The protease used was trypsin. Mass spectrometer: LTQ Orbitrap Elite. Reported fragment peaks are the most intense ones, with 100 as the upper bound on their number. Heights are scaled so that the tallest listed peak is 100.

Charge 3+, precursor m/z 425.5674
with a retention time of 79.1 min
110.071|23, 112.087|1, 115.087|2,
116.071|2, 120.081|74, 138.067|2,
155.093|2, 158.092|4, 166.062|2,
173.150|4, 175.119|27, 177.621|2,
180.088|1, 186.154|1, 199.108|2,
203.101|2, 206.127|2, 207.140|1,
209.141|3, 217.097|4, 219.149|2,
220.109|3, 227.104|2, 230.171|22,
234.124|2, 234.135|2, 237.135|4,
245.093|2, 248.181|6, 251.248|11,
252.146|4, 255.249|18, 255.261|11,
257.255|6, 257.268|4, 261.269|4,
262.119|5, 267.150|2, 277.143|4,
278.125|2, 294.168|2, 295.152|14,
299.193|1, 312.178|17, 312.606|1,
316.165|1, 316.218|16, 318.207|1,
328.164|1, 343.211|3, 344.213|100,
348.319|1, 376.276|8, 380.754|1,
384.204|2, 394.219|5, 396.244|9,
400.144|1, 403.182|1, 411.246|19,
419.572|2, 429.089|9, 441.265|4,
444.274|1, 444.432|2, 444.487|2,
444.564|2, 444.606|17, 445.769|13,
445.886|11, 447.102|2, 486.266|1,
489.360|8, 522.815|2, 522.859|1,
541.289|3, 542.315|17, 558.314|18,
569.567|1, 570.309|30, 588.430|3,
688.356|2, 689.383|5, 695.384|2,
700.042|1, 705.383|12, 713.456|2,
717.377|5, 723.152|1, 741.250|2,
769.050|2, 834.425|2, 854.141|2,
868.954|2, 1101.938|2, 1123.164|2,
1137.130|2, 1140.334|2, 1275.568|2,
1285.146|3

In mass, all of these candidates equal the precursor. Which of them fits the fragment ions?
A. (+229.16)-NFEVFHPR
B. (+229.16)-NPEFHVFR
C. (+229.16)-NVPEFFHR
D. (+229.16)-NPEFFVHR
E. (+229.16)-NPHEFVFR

(+229.16)-NPEFFVHR, labeled D. b and y ion matches: 2 for A, 8 for B, 3 for C, 11 for D and 4 for E.

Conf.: very high
Annotation: imm H = 110.071, imm R-NH3 = 112.087, imm F = 120.081, y1-NH3 = 158.092, y1 = 175.119, PE-CO internal = 199.108, y3^2 = 206.127, VH-CO internal = 209.141, PE internal = 227.104, cleaved tag = 230.171, VH internal = 237.135, y2-H2O = 294.168, y2-NH3 = 295.152, y2 = 312.178, a1 = 316.218, b1 = 344.213, FVH internal = 384.204, y3-NH3 = 394.219, y3 = 411.246, b2 = 441.265, y4-NH3 = 541.289, a3 = 542.315, y4 = 558.314, b3 = 570.309, y5-NH3 = 688.356, a4 = 689.383, y5 = 705.383, b4 = 717.377, y6 = 834.425